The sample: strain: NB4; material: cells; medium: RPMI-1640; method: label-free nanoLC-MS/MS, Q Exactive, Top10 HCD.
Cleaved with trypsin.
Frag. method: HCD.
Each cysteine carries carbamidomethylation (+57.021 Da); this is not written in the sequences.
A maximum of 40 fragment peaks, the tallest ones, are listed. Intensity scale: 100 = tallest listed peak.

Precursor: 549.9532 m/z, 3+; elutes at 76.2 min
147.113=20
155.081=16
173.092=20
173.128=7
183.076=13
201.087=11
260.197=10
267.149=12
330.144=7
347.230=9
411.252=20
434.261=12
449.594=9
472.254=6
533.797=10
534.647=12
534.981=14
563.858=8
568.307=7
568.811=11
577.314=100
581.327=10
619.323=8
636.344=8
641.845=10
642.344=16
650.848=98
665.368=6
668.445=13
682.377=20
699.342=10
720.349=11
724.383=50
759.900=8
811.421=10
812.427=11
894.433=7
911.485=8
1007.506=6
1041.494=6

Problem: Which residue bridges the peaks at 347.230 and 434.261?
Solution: Difference 87.031, in line with serine (S) (residue mass 87.032).

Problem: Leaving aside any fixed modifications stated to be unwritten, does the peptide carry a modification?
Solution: Modifications to report: none.

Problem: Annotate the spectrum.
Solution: y1 (147.113), y2 (260.197), y3 (347.230), y4 (434.261), y5 (581.327), y6 (682.377), y7 (811.421), y9 2+ (533.797), y10 2+ (577.314), y11 2+ (650.848), y12 2+ (724.383), y13 2+ (759.900), b2 (201.087), y10-H2O 2+ (568.307), y11-H2O 2+ (641.845), b2-H2O (183.076), b3-H2O (330.144), b6-H2O (720.349), a2 (173.092), int(SRVE) (472.254), y7 isotope (812.427)

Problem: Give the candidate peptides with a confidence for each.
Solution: EAFFSRVETFSSLK [99%]

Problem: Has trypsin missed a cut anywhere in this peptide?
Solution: n = 1; after R6.

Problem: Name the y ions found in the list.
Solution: y1, y2, y3, y4, y5, y6, y7, y9, y10, y11, y12 and y13.

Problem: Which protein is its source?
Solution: Zinc finger C3HC-type protein 1 (ZC3HC1, Q86WB0), residues 76 to 89.

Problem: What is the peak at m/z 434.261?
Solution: m/z 434.261, ion y4, the last 4 residues (SSLK), charge 1+.